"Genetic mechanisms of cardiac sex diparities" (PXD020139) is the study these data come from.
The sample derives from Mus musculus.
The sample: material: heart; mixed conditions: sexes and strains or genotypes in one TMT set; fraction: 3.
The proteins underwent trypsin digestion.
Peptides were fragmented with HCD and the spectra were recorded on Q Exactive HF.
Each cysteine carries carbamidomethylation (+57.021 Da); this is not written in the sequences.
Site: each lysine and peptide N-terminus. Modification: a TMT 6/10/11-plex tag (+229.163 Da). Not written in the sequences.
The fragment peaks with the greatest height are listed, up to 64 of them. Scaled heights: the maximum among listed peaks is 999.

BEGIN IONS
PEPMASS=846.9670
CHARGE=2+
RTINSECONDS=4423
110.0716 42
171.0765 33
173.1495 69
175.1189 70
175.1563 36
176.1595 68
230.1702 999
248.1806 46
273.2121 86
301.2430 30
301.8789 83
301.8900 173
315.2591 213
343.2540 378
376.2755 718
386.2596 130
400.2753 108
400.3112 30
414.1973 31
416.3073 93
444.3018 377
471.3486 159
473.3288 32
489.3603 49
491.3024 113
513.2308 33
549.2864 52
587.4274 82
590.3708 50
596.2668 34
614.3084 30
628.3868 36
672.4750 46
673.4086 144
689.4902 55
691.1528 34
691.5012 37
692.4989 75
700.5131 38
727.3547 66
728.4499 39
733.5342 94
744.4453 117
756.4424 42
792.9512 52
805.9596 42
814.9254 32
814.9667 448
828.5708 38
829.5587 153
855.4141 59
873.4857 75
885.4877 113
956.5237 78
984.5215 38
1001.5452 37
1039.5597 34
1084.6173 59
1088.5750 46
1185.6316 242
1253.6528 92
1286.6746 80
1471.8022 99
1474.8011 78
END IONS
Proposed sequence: LTPSQEAM[Oxidation]VDK
Confidence: 99%
Alternatives: -
Elemental formula: C67[13C]8H127N15[15N]2O24S | Calculated mass: 1691.9170 Da | Explained intensity: 65% | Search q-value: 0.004 | Source protein: Ryanodine receptor 2 (Ryr2, E9Q401) | Residues: 988-998 | Order not shown by the fragments: P3-S4
Peaks accounted for: 230.1702 (cleaved tag); 315.2591 (a_1); 343.2540 (b_1); 376.2755 (y_1); 414.1973 (internal-TPSQ); 416.3073 (a_2); 444.3018 (b_2); 491.3024 (y_2); 513.2308 (internal-PSQEA); 590.3708 (y_3); 628.3868 (b_4); 673.4086 (y_4-CH4SO); 728.4499 (a_5); 744.4453 (y_5-CH4SO); 756.4424 (b_5); 814.9667 (precursor-CH4SO(2+)); 873.4857 (y_6-CH4SO); 885.4877 (b_6); 956.5237 (b_7); 1001.5452 (y_7-CH4SO); 1039.5597 (b_8-CH4SO); 1088.5750 (y_8-CH4SO); 1185.6316 (y_9-CH4SO); 1253.6528 (b_10-CH4SO); 1286.6746 (y_10-CH4SO)